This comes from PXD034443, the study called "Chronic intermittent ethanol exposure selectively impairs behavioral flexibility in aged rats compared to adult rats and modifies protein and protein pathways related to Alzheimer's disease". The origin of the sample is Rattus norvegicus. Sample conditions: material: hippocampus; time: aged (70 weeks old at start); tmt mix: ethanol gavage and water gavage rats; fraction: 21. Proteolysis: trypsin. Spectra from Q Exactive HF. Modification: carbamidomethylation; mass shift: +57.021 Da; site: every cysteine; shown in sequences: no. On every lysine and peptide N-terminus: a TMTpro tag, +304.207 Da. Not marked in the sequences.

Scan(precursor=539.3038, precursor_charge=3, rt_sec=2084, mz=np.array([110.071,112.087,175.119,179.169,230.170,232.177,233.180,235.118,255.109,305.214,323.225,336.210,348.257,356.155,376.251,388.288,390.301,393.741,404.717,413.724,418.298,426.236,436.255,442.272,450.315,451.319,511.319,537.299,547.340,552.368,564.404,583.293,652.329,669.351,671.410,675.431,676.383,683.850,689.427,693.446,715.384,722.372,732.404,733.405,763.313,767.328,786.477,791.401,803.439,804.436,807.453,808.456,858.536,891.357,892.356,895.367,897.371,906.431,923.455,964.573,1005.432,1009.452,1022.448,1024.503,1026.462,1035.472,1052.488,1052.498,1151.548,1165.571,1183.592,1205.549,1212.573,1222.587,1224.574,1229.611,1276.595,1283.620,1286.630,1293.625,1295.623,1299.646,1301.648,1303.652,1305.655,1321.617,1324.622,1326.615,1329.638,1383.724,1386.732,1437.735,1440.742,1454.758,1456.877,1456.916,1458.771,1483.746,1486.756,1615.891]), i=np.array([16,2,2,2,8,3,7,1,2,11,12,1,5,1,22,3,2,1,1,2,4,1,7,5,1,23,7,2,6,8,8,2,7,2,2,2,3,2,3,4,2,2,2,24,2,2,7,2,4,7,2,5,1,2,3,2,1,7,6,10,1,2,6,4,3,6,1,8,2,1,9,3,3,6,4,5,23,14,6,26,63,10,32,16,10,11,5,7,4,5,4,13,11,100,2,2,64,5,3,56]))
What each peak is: {"451.319": "y1 +K", "564.404": "y2 +I", "693.446": "y3 +E", "964.573": "y5 +RD", "436.255": "b1 +M", "537.299": "b2 +T", "652.329": "b3 +D", "404.717": "b4^2+ +R", "923.455": "b5 +D", "1052.498": "b6 +E", "1165.571": "b7 +I", "583.293": "b7^2+", "675.431": "y3-H2O", "791.401": "b4-NH3", "906.431": "b5-NH3", "1035.472": "b6-NH3", "1024.503": "a6", "808.456": "precursor^2+", "1615.891": "precursor", "112.087": "immonium R-NH3", "305.214": "tag ion"}
Best hit: MTDRDEIK
Probability correct: 90%
Calculated mass: 1614.8896 Da; Error: -0.0 ppm; Cleavages seen: 7 of 7; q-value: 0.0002; Protein match: Interactor protein for cytohesin exchange factors 1 (Ipcef1, Q80VL0)
Likely co-fragmented peptide: LEEGPPHTK/3 at m/z 539.31, with b2 547.340, y2 552.368, b3 676.383, y3 689.427, b4 733.405, y4 786.477